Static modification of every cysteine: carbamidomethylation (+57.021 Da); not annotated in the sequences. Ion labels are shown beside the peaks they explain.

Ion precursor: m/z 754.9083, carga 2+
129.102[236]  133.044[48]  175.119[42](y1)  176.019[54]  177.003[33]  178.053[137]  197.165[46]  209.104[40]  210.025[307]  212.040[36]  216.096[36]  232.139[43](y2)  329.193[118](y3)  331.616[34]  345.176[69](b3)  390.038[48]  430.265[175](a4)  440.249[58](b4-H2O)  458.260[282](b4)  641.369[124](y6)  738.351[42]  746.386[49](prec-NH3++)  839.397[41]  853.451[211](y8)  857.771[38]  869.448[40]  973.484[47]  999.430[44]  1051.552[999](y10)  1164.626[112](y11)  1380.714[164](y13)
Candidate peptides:
  KSELPTPDQALPGR 99%
PTMs: none | Molecular formula: C65H109N19O22 | Calculated monoisotopic mass: 1507.7995 Da | Precursor error: +1.7 ppm | Explained intensity: 65% | Source protein: Peptide methionine sulfoxide reductase MsrA (msrA, Q9HUF1) | Precursor neutral mass: 1507.802 Da | Residues the ladder does not order: S2-E3, P5-T6, P7-D8, Q9-L11

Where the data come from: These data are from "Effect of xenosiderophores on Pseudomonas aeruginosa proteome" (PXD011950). This sample is of Pseudomonas aeruginosa PAO1 origin. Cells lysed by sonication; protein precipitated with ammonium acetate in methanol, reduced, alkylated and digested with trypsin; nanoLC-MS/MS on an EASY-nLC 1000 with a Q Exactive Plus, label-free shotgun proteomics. Sample conditions: strain: PAO1; material: cell lysate; medium: iron-starvation medium. Protein cleavage by trypsin.